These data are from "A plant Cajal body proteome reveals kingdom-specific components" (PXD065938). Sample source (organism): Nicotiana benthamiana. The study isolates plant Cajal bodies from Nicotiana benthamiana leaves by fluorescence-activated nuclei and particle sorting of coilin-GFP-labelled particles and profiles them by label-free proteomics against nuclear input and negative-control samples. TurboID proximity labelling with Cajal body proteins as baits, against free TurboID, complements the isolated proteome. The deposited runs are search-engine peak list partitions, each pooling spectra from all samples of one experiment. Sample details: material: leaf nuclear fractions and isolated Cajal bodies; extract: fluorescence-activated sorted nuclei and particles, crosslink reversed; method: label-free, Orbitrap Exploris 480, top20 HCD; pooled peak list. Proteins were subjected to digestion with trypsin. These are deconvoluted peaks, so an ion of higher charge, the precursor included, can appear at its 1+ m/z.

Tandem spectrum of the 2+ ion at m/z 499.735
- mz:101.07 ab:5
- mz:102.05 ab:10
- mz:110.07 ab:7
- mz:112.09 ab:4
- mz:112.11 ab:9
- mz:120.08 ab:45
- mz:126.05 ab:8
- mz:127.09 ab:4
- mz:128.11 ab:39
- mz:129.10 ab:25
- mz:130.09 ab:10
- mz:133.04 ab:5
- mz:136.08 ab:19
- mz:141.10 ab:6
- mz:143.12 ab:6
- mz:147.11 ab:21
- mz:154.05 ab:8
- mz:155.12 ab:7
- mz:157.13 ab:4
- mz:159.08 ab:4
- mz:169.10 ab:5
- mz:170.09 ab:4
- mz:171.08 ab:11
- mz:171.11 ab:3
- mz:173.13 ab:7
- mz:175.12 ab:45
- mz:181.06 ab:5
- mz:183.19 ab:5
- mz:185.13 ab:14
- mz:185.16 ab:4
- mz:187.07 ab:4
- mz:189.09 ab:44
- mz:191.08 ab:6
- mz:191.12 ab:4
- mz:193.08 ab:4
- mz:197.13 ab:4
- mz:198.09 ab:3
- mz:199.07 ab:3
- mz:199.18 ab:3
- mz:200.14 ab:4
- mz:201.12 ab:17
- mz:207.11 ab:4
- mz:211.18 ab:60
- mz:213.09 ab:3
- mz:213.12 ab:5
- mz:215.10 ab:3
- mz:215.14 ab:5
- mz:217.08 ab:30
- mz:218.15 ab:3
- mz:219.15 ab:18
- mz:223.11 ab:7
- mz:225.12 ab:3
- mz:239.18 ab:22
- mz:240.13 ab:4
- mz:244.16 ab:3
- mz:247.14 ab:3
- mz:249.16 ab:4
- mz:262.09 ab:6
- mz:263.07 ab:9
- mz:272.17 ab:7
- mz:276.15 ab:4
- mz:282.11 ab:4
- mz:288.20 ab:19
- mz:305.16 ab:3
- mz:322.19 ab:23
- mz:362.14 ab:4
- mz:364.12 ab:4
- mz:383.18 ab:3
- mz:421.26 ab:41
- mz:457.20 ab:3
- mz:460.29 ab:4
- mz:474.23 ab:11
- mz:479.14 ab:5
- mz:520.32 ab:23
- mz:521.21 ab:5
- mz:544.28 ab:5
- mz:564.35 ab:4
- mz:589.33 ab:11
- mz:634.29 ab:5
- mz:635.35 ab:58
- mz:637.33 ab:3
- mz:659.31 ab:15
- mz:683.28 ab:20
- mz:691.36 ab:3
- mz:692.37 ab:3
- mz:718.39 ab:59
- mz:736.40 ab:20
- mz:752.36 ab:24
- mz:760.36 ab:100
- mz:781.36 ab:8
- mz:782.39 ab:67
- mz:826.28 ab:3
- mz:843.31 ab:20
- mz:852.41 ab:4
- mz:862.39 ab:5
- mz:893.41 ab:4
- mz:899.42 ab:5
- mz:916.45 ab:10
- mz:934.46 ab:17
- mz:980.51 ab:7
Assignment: SEM[+15.9949]DVVFR (99%)
Chemical formula: C42H67N11O15S; Theoretical neutral mass: 997.4539 Da; Cleavages seen: 6 of 7; Precursor neutral mass: 997.455 Da
Peak identities:
mz,ion
175.12,y1
322.19,y2
421.26,y3
520.32,y4
635.35,y5
782.39,y6
217.08,b2
364.12,b3
479.14,b4
305.16,y2-NH3
718.39,y6-CH4SO
383.18,y6-NH3++
893.41,y7-H2O
199.07,b2-H2O
189.09,a2
362.14,internal M[+15.9949]DV
102.05,imm E
112.09,imm R-NH3
120.08,imm F